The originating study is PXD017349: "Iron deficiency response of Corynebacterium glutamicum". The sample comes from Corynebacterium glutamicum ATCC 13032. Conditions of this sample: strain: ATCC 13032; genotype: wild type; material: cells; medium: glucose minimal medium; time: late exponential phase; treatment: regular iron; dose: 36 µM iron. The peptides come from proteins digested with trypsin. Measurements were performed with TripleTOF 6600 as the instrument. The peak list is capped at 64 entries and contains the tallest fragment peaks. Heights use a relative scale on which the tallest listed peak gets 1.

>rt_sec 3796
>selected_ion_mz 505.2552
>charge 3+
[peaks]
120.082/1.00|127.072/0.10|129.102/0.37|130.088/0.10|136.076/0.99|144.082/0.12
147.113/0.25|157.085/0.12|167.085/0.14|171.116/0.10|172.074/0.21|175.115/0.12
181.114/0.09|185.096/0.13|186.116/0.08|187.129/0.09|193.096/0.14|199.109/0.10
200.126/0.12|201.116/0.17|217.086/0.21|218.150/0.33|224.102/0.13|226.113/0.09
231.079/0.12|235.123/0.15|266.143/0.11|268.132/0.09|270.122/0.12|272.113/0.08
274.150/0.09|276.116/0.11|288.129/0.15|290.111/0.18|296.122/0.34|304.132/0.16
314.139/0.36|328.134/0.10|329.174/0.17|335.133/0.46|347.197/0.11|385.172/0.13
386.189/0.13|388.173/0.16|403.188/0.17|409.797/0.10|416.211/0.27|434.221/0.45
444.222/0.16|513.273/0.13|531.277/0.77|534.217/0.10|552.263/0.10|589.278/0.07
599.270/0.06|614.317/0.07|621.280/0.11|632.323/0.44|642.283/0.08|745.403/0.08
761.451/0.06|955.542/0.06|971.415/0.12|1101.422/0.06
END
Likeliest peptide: NGYISSFITPSEAK [secure]
Molecular formula: C68H104N16O23; Precursor error: -1.5 ppm; Share of listed intensity explained: 53%; Bonds covered: 9 of 13; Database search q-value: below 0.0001; From protein: Acetyl-CoA hydrolase (Cgl2569, Q8NMK4); Protein positions: 404-417; Species: Corynebacterium glutamicum; Neutral mass: 1512.744 Da
Interpreted peaks:
120.082,Imm-F
136.076,Imm-Y
531.277,y5
335.133,b3
434.221,y4
632.323,y6
129.102,y1-H2O
218.150,y2
416.211,y4-H2O
147.113,y1
172.074,b2
385.172,internal PSEA
513.273,y5-H2O
266.143,y5^2+
347.197,y3
130.088,y1-NH3
199.109,internal TP
745.403,y7
614.317,y6-H2O